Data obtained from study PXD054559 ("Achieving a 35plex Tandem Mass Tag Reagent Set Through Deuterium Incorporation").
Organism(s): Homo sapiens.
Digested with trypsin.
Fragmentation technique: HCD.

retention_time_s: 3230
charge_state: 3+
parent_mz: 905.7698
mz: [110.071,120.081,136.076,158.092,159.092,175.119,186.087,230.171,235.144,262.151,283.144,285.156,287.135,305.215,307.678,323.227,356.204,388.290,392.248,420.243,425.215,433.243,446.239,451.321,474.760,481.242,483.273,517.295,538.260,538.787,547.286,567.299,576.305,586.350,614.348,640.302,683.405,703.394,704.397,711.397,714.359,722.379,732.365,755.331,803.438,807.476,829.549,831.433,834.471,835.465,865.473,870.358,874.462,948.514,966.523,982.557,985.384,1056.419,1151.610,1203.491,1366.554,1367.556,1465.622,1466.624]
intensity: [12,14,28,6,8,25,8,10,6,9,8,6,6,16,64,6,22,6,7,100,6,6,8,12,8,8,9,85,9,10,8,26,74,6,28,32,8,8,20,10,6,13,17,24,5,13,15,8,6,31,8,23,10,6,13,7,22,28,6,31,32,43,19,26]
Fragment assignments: y1 = 175.12 | y2 = 262.15 | y3 = 425.22 | y5 = 640.30 | y6 = 755.33 | y7 = 870.36 | y8 = 985.38 | y9 = 1056.42 | y10 = 1203.49 | y11 = 1366.55 | y12 = 1465.62 | b1 = 420.24 | b2 = 517.30 | b3 = 614.35 | b4 = 711.40 | b6 = 865.47 | b7 = 966.52 | b9 = 1151.61 | y1-NH3 = 158.09 | b7-H2O = 948.51 | a1 = 392.25 | a3 = 586.35 | a4 = 683.41 | int QG = 186.09 | int QGV = 285.16 | int GTQ = 287.14 | int PPPPG = 446.24 | int VYFA = 481.24 | int PPGTQG = 538.26 | int PPPPGT = 547.29 | F immonium = 120.08 | Y immonium = 136.08 | cleaved tag = 305.22 | y11 13C = 1367.56 | y12 13C = 1466.62
Peptide matches:
1. [+304.2071]-DPPPPGTQGVVYFADDDNTYSR (very strong)
Calculated mass: 2714.2785 Da; Share of listed intensity explained: 61%; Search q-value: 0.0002; Organism: Homo sapiens; Residues whose order the peaks leave open: P5-G6, Q8-G9, N18-T19